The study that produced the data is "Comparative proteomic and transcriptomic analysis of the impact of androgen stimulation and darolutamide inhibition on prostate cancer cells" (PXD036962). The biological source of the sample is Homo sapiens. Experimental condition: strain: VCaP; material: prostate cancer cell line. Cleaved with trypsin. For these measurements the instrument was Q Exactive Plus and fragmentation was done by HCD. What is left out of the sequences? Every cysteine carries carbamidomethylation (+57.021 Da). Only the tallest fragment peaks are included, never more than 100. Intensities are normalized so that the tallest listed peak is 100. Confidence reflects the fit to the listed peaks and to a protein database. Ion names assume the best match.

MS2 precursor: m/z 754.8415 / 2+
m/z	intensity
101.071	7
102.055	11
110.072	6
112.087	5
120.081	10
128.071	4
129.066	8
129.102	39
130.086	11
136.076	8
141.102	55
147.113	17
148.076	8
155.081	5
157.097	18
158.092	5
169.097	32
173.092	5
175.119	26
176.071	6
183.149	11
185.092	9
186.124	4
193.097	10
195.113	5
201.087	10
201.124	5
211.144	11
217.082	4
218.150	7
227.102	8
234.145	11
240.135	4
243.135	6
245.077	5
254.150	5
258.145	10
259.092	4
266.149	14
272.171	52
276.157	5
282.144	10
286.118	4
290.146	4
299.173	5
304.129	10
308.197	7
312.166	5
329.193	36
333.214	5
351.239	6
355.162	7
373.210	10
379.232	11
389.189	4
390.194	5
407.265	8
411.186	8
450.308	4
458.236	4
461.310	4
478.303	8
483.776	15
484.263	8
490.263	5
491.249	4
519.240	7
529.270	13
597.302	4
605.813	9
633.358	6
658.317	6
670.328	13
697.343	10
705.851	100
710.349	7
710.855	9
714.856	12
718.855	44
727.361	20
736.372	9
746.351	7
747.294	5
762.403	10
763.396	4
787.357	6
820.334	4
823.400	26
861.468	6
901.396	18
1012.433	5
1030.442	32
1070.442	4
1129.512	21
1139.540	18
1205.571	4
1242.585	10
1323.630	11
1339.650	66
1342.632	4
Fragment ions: 129.102 [y1-H2O] | 147.113 [y1] | 130.086 [y1-NH3] | 234.145 [y2] | 102.055 [imm. E] | 304.129 [b2] | 762.403 [y7] | 120.081 [imm. F] | 148.076 [a1] | 101.071 [imm. Q] | 861.468 [y8] | 633.358 [y6] | 658.317 [y12-H2O²⁺] | 176.071 [b1] | 747.294 [b6] | 333.214 [y3] | 461.310 [y4] | 286.118 [b2-H2O] | 1205.571 [y11]
Proposed peptide: [Formyl]-FQDDNVEGDKVSK
How sure: 40%
Observed mass: 1507.668 Da